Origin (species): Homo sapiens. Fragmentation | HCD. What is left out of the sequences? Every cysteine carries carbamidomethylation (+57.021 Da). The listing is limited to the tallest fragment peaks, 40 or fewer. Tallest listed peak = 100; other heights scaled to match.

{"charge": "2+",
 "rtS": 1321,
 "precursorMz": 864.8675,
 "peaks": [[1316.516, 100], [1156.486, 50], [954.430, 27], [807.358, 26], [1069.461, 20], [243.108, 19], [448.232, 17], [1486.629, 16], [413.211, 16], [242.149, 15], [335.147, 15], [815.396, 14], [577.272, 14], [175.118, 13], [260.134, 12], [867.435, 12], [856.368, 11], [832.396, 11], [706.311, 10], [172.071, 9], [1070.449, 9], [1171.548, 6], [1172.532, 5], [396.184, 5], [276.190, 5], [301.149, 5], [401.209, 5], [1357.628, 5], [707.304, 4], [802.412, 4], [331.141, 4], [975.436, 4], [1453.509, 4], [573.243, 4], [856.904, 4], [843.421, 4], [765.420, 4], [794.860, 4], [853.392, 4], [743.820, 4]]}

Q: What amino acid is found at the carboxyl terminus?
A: R (arginine).

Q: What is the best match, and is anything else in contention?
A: GNAK(+42.01)CSDFTEEICR
Confidence: 0.98

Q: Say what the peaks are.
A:
mz,ion
172.071,b2
175.118,y1
242.149,AK(+42.01) internal
243.108,b3
331.141,K(+42.01)C internal
335.147,y2
396.184,b4-NH3
413.211,b4
448.232,y3
573.243,b5
577.272,y4
706.311,y5
743.820,y11++
807.358,y6
954.430,y7
1069.461,y8
1156.486,y9
1316.516,y10
1486.629,y11

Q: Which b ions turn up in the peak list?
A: b2, b3, b4 and b5.

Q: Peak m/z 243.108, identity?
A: The peak at m/z 243.108 belongs to b3, i.e. the first 3 residues (GNA), charge 1+.